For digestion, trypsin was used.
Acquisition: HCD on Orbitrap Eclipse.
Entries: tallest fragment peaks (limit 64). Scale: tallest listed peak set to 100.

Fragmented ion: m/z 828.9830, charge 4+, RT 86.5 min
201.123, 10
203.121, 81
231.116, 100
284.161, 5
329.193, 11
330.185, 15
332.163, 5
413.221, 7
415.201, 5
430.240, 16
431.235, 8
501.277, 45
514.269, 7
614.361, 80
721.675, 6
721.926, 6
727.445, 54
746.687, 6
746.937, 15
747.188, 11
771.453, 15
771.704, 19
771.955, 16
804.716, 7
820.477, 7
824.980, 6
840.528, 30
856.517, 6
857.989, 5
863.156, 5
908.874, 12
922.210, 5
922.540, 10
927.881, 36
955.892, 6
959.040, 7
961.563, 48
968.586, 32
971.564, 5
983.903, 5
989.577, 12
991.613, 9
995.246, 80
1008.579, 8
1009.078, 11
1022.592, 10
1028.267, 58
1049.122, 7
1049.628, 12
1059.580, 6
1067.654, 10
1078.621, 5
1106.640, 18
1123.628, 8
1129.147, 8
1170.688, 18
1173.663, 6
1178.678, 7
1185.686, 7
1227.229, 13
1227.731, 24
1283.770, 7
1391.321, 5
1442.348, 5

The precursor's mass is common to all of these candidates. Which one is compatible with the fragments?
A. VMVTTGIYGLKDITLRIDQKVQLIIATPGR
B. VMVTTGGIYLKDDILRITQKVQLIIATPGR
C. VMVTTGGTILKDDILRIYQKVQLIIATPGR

Result: C, VMVTTGGTILKDDILRIYQKVQLIIATPGR. Number of matched b and y ions: 20 for A, 20 for B and 26 for C.

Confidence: 99%
Fragment assignments:
mz,ion
201.123,int VT
203.121,a2
231.116,b2
329.193,y3
330.185,b3
332.163,int MVT
413.221,b4-H2O
430.240,y4
431.235,b4
501.277,y5
514.269,b5-H2O
614.361,y6
727.445,y7
746.687,y27 4+
746.937,y27 4+ isotope
747.188,y27 4+ 2nd isotope
771.453,y28 4+
771.704,y28 4+ isotope
771.955,y28 4+ 2nd isotope
840.528,y8
908.874,y24 3+
927.881,y25 3+
961.563,y26 3+
968.586,y9
991.613,y17 2+
995.246,y27 3+
1028.267,y28 3+
1049.122,y18 2+
1049.628,y18 2+ isotope
1059.580,b19 2+
1067.654,y10
1106.640,y19 2+
1123.628,b20 2+
1170.688,y20 2+
1227.229,y21 2+
1227.731,y21 2+ isotope
1283.770,y22 2+
1391.321,y25 2+
1442.348,b26 2+